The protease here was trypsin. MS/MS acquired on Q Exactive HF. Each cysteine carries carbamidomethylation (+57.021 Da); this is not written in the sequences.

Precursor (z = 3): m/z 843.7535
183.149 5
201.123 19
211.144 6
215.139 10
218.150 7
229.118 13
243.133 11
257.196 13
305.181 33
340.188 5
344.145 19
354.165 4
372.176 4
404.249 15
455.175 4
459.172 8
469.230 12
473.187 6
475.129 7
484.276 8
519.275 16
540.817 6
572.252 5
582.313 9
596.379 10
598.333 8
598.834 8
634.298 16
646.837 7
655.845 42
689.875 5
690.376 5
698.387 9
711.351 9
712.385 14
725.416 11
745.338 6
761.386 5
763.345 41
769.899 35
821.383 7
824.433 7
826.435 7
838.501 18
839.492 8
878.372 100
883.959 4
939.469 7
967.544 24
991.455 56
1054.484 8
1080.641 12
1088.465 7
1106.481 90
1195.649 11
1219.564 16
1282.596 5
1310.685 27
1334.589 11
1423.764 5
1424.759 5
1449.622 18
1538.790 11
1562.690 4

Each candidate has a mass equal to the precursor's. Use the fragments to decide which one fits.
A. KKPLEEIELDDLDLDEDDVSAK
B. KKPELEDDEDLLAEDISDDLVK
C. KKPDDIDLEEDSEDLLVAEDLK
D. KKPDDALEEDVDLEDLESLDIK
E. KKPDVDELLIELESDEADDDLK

Option A, KKPLEEIELDDLDLDEDDVSAK. Count the b and y ions that match: 30 for A, 3 for B, 1 for C, 1 for D and 1 for E.

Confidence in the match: near certain, 99%
Annotated peaks:
  183.149 internal PL-CO
  201.123 y2-NH3
  211.144 internal PL
  215.139 internal LE-CO
  218.150 y2
  229.118 internal LD
  243.133 internal LE
  257.196 b2
  305.181 y3
  340.188 internal PLE
  344.145 internal LDD
  354.165 internal LEE-H2O
  372.176 internal LEE
  404.249 y4
  459.172 internal DDLD
  469.230 internal PLEE
  473.187 internal ELDD
  475.129 internal DEDD
  484.276 b8++
  519.275 y5
  540.817 b9++
  582.313 internal PLEEI
  596.379 b5
  598.333 b10++
  598.834 b10++ isotope
  634.298 y6
  646.837 b11-H2O++
  655.845 b11++
  711.351 internal PLEEIE
  712.385 b12++
  725.416 b6
  745.338 y7-H2O
  761.386 b13-NH3++
  763.345 y7
  769.899 b13++
  826.435 b14++
  838.501 b7
  878.372 y8
  883.959 b15++
  939.469 b16-H2O++
  967.544 b8
  991.455 y9
  1088.465 y10-H2O
  1106.481 y10
  1195.649 b10
  1219.564 y11
  1310.685 b11
  1334.589 y12
  1423.764 b12
  1424.759 b12 isotope
  1449.622 y13
  1538.790 b13
  1562.690 y14